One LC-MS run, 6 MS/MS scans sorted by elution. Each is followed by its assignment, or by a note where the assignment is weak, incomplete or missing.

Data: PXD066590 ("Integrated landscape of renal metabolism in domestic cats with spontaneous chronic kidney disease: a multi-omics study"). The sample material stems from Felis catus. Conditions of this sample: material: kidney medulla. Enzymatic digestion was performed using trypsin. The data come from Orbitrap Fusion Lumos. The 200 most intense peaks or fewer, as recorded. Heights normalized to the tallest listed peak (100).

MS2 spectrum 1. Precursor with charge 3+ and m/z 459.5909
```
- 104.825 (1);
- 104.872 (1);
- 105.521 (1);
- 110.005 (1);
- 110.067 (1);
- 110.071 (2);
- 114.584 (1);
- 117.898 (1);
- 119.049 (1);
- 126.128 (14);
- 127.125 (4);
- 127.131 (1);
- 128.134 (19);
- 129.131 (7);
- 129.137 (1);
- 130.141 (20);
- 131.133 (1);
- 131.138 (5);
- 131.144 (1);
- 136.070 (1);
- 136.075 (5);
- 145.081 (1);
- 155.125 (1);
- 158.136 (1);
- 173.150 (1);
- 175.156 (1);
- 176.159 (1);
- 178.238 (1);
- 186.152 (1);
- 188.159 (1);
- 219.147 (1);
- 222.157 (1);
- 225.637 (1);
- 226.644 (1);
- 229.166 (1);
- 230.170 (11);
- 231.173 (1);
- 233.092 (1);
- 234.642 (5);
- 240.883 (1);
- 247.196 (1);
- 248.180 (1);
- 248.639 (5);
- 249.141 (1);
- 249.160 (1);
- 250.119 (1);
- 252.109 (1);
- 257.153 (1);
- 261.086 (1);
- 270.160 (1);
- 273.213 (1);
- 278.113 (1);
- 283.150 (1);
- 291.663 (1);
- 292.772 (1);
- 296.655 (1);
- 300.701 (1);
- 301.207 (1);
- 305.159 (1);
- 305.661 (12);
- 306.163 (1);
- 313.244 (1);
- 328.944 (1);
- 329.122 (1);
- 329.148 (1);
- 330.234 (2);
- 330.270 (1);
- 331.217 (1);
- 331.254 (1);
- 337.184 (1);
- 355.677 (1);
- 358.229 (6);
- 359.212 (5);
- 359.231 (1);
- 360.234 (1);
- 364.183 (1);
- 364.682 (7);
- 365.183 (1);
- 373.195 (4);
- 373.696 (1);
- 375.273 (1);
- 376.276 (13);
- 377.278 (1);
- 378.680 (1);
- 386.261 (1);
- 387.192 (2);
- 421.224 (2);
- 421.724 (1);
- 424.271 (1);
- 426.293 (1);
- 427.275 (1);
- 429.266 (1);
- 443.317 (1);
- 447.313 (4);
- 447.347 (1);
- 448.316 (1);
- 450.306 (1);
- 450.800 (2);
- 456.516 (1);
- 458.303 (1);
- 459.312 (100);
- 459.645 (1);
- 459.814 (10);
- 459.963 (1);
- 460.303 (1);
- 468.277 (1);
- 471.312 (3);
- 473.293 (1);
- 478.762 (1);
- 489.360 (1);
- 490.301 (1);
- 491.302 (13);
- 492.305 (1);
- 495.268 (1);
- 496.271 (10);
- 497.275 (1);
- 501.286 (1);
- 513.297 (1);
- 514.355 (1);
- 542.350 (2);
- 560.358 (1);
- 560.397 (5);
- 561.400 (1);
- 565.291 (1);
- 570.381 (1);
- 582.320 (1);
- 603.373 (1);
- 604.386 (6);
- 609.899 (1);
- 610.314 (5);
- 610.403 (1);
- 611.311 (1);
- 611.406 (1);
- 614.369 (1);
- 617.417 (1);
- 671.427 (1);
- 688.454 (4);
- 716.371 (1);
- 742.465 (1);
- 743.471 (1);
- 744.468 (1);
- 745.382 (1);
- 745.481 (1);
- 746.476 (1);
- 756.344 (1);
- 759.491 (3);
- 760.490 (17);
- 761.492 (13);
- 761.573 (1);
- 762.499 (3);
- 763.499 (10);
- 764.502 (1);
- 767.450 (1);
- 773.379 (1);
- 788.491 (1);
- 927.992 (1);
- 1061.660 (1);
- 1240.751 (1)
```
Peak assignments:
376.276,y_1 +K(tmt)
491.302,y_2 +D
604.386,y_3 +I
767.450,y_4 +Y
359.212,b_1 +(tmt)-E
496.271,b_2 +H
248.639,b_2(2+)
610.314,b_3 +N
305.661,b_3(2+)
773.379,b_4 +Y
387.192,b_4(2+)
473.293,y_2-H2O
296.655,b_3-H2O(2+)
756.344,b_4-NH3
378.680,b_4-NH3(2+)
331.217,a_1
468.277,a_2
582.320,a_3
745.382,a_4
250.119,int. NY-CO
252.109,int. HN
278.113,int. NY
110.071,imm H
136.075,imm Y
230.170,intact tag
126.128,tag reporter
127.125,tag reporter
127.131,tag reporter
128.134,tag reporter
129.131,tag reporter
129.137,tag reporter
130.141,tag reporter
131.133,tag reporter
131.138,tag reporter
131.144,tag reporter
231.173,intact tag isotope
249.141,b_2(2+) isotope
306.163,b_3(2+) isotope
377.278,y_1 isotope
492.305,y_2 isotope
497.275,b_2 isotope
Matches:
  (tmt)-EHNYIDK(tmt) | secure
Intensity explained: 41%
Backbone bonds with an ion: 6 of 6

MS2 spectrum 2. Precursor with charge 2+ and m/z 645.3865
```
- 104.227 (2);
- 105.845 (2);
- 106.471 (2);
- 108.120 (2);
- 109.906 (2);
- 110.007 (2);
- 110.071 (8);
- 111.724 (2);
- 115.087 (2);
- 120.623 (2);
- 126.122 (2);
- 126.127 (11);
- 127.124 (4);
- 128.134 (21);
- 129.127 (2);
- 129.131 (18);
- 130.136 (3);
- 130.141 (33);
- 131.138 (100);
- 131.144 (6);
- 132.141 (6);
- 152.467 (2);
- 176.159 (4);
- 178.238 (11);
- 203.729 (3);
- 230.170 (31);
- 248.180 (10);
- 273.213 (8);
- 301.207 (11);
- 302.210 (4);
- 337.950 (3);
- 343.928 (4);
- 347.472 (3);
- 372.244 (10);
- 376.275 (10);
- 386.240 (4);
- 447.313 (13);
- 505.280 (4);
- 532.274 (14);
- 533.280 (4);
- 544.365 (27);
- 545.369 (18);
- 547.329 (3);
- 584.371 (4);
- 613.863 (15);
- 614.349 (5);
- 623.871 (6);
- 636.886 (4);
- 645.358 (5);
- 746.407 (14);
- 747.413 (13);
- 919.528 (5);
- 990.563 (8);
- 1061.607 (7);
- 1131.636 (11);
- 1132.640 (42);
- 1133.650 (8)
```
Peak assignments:
376.275,y_1 +K(tmt)
447.313,y_2 +A
544.365,y_3 +P
746.407,b_5
230.170,intact tag
126.122,tag reporter
126.127,tag reporter
127.124,tag reporter
128.134,tag reporter
129.127,tag reporter
129.131,tag reporter
130.136,tag reporter
130.141,tag reporter
131.138,tag reporter
131.144,tag reporter
132.141,tag reporter isotope
545.369,y_3 isotope
747.413,b_5 isotope
Matches:
  (tmt)-M(ox)AANIPAK(tmt) | probable
Intensity explained: 58%
Backbone bonds with an ion: 3 of 7

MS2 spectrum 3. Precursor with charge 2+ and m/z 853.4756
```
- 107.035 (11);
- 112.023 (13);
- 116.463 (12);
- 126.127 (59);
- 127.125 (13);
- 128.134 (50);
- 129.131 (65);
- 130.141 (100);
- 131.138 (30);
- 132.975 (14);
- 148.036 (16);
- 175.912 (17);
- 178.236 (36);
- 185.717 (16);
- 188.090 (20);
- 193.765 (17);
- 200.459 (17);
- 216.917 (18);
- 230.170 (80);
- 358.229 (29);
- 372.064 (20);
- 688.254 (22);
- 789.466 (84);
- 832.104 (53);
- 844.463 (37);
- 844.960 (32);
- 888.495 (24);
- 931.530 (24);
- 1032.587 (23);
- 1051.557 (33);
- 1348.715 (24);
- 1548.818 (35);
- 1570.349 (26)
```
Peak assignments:
931.530,y_8
1032.587,y_9 +T
1348.715,y_12 +STQ
358.229,b_1 +(tmt)-Q
888.495,b_6
1051.557,b_7 +Y
844.463,precursor-H2O(2+)
230.170,intact tag
126.127,tag reporter
127.125,tag reporter
128.134,tag reporter
129.131,tag reporter
130.141,tag reporter
131.138,tag reporter
844.960,precursor-H2O(2+) isotope
Matches:
  (tmt)-QSTQTLYVNVAPR | probable
Intensity explained: 58%
Backbone bonds with an ion: 5 of 12

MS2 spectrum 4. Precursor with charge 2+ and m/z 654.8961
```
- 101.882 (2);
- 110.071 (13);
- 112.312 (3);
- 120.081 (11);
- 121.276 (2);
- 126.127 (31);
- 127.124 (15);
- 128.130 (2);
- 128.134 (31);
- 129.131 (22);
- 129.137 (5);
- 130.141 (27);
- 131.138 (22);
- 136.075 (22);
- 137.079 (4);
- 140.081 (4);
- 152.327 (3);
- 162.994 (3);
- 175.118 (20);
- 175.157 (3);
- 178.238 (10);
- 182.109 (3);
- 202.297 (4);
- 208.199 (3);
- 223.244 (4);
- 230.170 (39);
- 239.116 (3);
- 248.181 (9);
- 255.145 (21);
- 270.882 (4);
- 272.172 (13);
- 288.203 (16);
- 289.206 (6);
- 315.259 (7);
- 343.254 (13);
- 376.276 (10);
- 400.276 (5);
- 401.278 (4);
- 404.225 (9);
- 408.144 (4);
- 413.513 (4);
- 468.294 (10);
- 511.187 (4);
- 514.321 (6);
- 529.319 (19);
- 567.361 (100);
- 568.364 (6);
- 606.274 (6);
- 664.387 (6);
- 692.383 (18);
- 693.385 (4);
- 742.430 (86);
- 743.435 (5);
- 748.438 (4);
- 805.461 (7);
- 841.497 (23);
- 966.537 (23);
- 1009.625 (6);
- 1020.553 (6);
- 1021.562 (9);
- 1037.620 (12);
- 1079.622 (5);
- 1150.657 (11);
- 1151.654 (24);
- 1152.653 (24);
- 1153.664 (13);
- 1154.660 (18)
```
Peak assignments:
175.118,y_1 +R
272.172,y_2 +P
468.294,y_4 +PV
567.361,y_5 +V
966.537,y_10
343.254,b_1 +(tmt)-I
400.276,b_2 +G
514.321,b_4 +GG
742.430,b_6 +ID
841.497,b_7 +V
1037.620,b_9 +PV
255.145,y_2-NH3
315.259,a_1
1009.625,a_9
230.170,intact tag
126.127,tag reporter
127.124,tag reporter
128.130,tag reporter
128.134,tag reporter
129.131,tag reporter
129.137,tag reporter
130.141,tag reporter
131.138,tag reporter
568.364,y_5 isotope
743.435,b_6 isotope
Matches:
  (tmt)-IGGGIDVPVPR | secure
Intensity explained: 62%
Backbone bonds with an ion: 7 of 10

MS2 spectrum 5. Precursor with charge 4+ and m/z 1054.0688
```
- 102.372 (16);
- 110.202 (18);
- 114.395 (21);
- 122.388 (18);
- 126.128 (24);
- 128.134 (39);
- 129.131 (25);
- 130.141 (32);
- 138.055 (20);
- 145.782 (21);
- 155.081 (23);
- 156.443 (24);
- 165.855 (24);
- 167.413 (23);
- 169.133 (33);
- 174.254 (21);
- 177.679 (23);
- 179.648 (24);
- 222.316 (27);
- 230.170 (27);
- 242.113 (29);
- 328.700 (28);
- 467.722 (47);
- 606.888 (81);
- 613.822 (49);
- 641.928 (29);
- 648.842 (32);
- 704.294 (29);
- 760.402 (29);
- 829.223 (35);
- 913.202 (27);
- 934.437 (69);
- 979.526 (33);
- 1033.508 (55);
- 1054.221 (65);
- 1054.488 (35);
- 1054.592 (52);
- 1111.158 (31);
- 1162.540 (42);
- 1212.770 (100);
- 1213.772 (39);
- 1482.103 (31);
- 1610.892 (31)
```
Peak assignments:
1212.770,y_7
606.888,y_7(2+)
1111.158,y_17(2+)
934.437,b_6
1033.508,b_7 +V
1162.540,b_8 +E
242.113,int. PGS
230.170,intact tag
126.128,tag reporter
128.134,tag reporter
129.131,tag reporter
130.141,tag reporter
1213.772,y_7 isotope
Matches:
  (tmt)-EEGPYEVEVTYDGVPVPGSPFPLEALPPTK(tmt)PSK(tmt) | uncertain

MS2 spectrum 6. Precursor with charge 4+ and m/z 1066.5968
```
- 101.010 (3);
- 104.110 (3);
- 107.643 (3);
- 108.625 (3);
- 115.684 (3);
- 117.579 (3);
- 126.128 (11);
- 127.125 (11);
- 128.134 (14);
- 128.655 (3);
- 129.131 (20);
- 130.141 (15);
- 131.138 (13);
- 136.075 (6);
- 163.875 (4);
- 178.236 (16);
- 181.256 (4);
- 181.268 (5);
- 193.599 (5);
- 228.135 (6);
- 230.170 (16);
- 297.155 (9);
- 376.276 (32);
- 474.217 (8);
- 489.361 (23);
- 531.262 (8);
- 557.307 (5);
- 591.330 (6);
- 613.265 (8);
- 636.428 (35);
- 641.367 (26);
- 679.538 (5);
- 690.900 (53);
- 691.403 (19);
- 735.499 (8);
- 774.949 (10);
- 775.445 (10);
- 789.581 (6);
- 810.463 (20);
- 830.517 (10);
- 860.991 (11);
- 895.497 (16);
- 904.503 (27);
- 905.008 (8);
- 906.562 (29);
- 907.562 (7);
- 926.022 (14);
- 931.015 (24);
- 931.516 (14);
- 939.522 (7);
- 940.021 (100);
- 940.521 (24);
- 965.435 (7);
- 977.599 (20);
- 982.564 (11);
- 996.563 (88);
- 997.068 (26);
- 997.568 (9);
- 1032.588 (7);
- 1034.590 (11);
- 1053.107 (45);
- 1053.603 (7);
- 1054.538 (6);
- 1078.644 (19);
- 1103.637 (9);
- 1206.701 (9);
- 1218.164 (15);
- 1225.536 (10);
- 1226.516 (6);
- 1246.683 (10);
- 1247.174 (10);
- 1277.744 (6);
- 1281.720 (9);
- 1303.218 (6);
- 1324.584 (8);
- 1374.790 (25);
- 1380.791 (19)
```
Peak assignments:
376.276,y_1 +K(tmt)
489.361,y_2 +L
636.428,y_3 +F
735.499,y_4 +V
906.562,y_6 +GN
977.599,y_7 +A
1078.644,y_8 +T
1206.701,y_9 +Q
1277.744,y_10 +A
1374.790,y_11 +P
1281.720,b_7
641.367,b_7(2+)
1380.791,b_8 +V
690.900,b_8(2+)
774.949,b_10(2+) +PA
810.463,b_11(2+) +A
860.991,b_12(2+) +T
904.503,b_13(2+) +S
940.021,b_14(2+) +A
996.563,b_15(2+) +I
1053.107,b_16(2+) +I
1103.637,b_17(2+) +T
1218.164,b_19(2+) +ND
1246.683,b_20(2+) +G
1303.218,b_21(2+) +I
895.497,b_13-H2O(2+)
931.015,b_14-H2O(2+)
228.135,int. IN
297.155,int. PAQ
230.170,intact tag
126.128,tag reporter
127.125,tag reporter
128.134,tag reporter
129.131,tag reporter
130.141,tag reporter
131.138,tag reporter
691.403,b_8(2+) isotope
775.445,b_10(2+) isotope
905.008,b_13(2+) isotope
907.562,y_6 isotope
931.516,b_14-H2O(2+) isotope
940.521,b_14(2+) isotope
997.068,b_15(2+) isotope
997.568,b_15(2+) 2nd isotope
1053.603,b_16(2+) isotope
1247.174,b_20(2+) isotope
Matches:
  (tmt)-FAAEEFK(tmt)VPAATSAIITNDGIGINPAQTAGNVFLK(tmt) | secure
Intensity explained: 82%
Backbone bonds with an ion: 23 of 34